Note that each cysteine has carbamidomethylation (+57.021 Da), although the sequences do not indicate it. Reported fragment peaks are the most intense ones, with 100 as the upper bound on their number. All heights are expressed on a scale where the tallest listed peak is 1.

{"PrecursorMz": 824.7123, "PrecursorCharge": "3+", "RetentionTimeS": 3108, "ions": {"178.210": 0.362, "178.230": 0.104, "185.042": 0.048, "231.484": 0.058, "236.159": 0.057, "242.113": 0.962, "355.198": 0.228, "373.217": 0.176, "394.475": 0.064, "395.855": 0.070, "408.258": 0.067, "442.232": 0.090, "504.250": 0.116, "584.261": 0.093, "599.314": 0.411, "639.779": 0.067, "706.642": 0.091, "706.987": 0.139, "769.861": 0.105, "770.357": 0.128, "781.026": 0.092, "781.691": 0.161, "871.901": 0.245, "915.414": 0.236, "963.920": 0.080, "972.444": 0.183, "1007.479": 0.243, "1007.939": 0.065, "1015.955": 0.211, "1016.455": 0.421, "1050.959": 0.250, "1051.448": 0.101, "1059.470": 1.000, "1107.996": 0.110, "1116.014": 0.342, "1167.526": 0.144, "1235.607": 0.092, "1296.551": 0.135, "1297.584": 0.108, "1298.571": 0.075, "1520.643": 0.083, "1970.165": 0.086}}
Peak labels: 242.113 b2; 355.198 b3; 373.217 y3; 442.232 b4; 504.250 y9^2; 584.261 y10^2; 599.314 y5; 639.779 y11-H2O^2; 769.861 y12^2; 770.357 y12^2 13C; 871.901 y14^2; 915.414 y15^2; 963.920 y16-NH3^2; 972.444 y16^2; 1007.479 y9; 1015.955 y17^2; 1016.455 y17^2 13C; 1050.959 y18-NH3^2; 1059.470 y18^2; 1116.014 y19^2; 1167.526 y10; 1296.551 y11
Sequences that fit:
- [Acetyl]-AQISSNSGFK[GG]ECPSSHPEPTR (99%)
Mods: acetylation on the N-terminus and a diglycine remnant of ubiquitin on K10
Formula: C102H158N32O38S
Error: +0.6 ppm
Explained intensity: 74%
Protein: Phosphatidylinositol 4-phosphate 3-kinase C2 domain-containing subunit alpha (PIK3C2A, O00443)
Location: 2-22
Taxon: Homo sapiens
Measured neutral mass: 2471.115 Da

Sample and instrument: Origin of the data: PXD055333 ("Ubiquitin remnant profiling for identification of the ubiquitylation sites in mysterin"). Taxonomy: Homo sapiens. Recorded for this sample: strain: HEK293T; material: cells; genotype: mysterin RING finger mutant (H4014N) overexpression; extract: K-ε-GG ubiquitin remnant peptide enrichment. Digestion protease: trypsin. Mass spectrometer Orbitrap Fusion Lumos, fragmentation HCD.